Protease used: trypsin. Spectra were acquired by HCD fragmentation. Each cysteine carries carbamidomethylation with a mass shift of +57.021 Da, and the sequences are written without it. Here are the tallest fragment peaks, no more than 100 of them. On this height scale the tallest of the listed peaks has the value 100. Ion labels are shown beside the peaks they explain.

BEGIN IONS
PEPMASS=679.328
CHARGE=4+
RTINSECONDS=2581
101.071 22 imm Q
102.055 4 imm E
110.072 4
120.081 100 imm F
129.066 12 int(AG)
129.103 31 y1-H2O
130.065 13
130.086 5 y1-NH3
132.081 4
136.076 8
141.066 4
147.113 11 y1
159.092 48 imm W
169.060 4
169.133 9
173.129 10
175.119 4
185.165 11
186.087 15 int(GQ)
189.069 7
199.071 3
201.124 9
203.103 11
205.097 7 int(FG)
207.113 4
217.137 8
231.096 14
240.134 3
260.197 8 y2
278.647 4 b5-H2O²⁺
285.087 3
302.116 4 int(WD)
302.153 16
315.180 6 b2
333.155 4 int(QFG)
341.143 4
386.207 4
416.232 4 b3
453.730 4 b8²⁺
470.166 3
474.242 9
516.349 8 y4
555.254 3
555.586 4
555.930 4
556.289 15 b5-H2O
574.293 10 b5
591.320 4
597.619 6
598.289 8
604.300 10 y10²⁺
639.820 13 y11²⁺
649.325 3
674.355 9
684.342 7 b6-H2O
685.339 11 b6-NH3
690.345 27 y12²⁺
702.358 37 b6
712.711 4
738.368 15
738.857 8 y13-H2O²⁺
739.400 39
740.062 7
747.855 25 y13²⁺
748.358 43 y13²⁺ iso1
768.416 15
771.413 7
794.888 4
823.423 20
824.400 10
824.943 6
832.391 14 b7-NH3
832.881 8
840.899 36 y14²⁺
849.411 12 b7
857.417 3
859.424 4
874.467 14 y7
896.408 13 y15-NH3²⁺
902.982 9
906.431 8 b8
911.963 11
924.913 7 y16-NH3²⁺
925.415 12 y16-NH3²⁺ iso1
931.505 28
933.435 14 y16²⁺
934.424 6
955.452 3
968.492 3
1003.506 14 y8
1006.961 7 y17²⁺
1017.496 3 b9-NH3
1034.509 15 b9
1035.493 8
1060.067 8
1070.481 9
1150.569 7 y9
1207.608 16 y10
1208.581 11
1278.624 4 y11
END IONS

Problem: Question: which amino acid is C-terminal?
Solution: Lysine, symbol K.

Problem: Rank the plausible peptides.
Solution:
- KWTGTQFGQWDTAGFENEDQKLK (confidence 0.99)

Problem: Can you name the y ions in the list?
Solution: y1, y2, y4, y7, y8, y9, y10, y11, y12, y13, y14, y16 and y17.

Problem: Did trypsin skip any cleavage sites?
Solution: 2, C-terminal to K1 and K21.

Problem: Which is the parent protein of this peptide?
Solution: Lysine-rich nucleolar protein 1 (KNOP1, Q1ED39), residues 353 to 375.